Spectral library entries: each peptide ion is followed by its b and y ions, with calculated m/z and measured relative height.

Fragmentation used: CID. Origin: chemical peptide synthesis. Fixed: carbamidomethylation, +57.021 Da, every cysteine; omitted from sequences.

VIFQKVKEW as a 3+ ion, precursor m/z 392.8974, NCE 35
[
482.7662[100] y7^2+;
205.0972[29] y1;
539.3082[18] y8^2+;
213.1598[9] b2;
488.2867[7] b4;
422.2762[3] b7^2+;
616.3817[1] b5;
561.3031[1] y4;
281.1552[1] y4^2+;
345.2027[1] y5^2+;
409.2320[1] y6^2+;
462.2347[1] y3;
358.2287[1] b6^2+;
689.3981[1] y5;
360.2282[1] b3;
334.1397[1] y2;
843.5451[1] b7;
817.4567[1] y6;
964.5251[1] y7
]

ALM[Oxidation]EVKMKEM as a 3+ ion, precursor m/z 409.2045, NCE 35
[
521.2425[100] y8^2+;
383.2035[20] y6^2+;
577.7845[19] y9^2+;
185.1284[7] b2;
538.2364[5] y4;
538.7776[5] b9^2+;
461.2065[4] b4;
447.7248[3] y7^2+;
333.6693[2] y5^2+;
150.0583[2] y1;
344.6885[1] b6^2+;
560.2748[1] b5;
332.1638[1] b3;
279.1009[1] y2;
474.2563[1] b8^2+;
666.3314[1] y5;
765.3997[1] y6;
269.6218[1] y4^2+;
688.3698[1] b6;
894.4423[1] y7;
819.4103[1] b7;
947.5052[1] b8;
204.1016[1] y3^2+
]

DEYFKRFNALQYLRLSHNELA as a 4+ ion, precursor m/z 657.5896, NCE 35
[
728.8990[100] y12^2+;
728.0446[65] b17^3+;
766.0589[50] b18^3+;
596.9846[21] y15^3+;
740.7394[18] y18^3+;
615.6530[14] b14^3+;
691.7166[12] y17^3+;
1023.0338[11] b16^2+;
563.6192[9] b13^3+;
846.7678[8] b20^3+;
245.0768[7] b2;
203.1390[6] y2;
550.7616[6] b8^2+;
706.8515[5] b11^2+;
586.2802[5] b9^2+;
408.1401[5] b3;
642.8222[4] b10^2+;
783.3995[4] y7;
788.3832[4] b12^2+;
838.1080[4] y20^3+;
555.2086[3] b4;
844.9252[3] b13^2+;
922.9758[3] b14^2+;
672.3569[3] y11^2+;
446.2245[3] y4;
1091.5632[3] b17^2+;
821.4390[3] y14^2+;
979.5178[3] b15^2+;
764.4175[2] y13^2+;
894.9732[2] y15^2+;
839.4046[2] b6;
420.2060[2] b6^2+;
526.7960[2] y9^2+;
670.3155[1] y6;
470.2540[1] y8^2+;
493.7402[1] b7^2+;
329.4959[1] b7^3+;
509.9474[1] y13^3+;
939.5007[1] y8;
342.1554[1] b5^2+;
332.1816[1] y3;
471.5701[1] b11^3+;
391.1892[1] b9^3+;
649.0182[1] y16^3+;
1100.5160[1] b8;
986.4730[1] b7;
392.2034[1] y7^2+;
1110.6055[1] y18^2+;
367.5102[1] b8^3+;
448.5737[1] y11^3+;
1215.6481[1] y10;
1052.5847[1] y9;
1148.5847[1] b18^2+;
1284.6372[1] b10;
1037.0713[1] y17^2+;
1171.5531[1] b9;
351.5331[1] y9^3+;
335.6614[1] y6^2+;
1343.7067[1] y11;
1213.1060[1] b19^2+;
280.4731[1] b6^3+;
653.3476[1] b15^3+;
292.1454[1] y5^2+;
1256.6584[1] y20^2+;
1269.6481[1] b20^2+;
1412.6957[1] b11;
1192.1371[1] y19^2+;
1456.7906[1] y12;
1688.8431[1] b13;
1527.8278[1] y13
]

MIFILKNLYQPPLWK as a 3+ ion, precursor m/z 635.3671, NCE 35
[
830.4847[100] y13^2+;
768.4403[19] y6;
700.4084[15] y11^2+;
756.9505[14] y12^2+;
973.5903[11] b8;
618.3683[10] b5;
245.1318[9] b2;
568.8304[8] b9^2+;
392.2002[7] b3;
505.2843[6] b4;
320.6945[6] y5^2+;
640.3817[5] y5;
466.2554[4] y7^2+;
487.2988[4] b8^2+;
931.5036[4] y7;
543.3289[4] y4;
860.5063[3] b7;
1136.6537[3] b9;
1264.7123[3] b10;
643.8664[2] y10^2+;
333.1921[2] y2;
579.8190[2] y9^2+;
746.4633[2] b6;
879.4942[1] b14^2+;
384.7238[1] y6^2+;
446.2762[1] y3;
729.9125[1] b12^2+;
1158.6306[1] y9;
272.1681[1] y4^2+;
681.3861[1] b11^2+;
1044.5876[1] y8;
430.7568[1] b7^2+;
786.4545[1] b13^2+;
373.7353[1] b6^2+;
1571.9019[1] b13
]

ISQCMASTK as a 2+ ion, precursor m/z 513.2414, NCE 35
[
413.1833[100] y7^2+;
825.3593[86] y7;
697.3008[80] y6;
912.3914[67] y8;
456.6993[53] y8^2+;
335.1925[46] y3;
406.2296[28] y4;
537.2701[24] y5;
691.2902[20] b6;
201.1234[20] b2;
489.2126[10] b4;
248.1605[8] y2;
620.2531[8] b5;
778.3222[4] b7;
329.1819[3] b3;
879.3699[3] b8;
147.1128[1] y1;
349.1540[1] y6^2+;
269.1387[1] y5^2+
]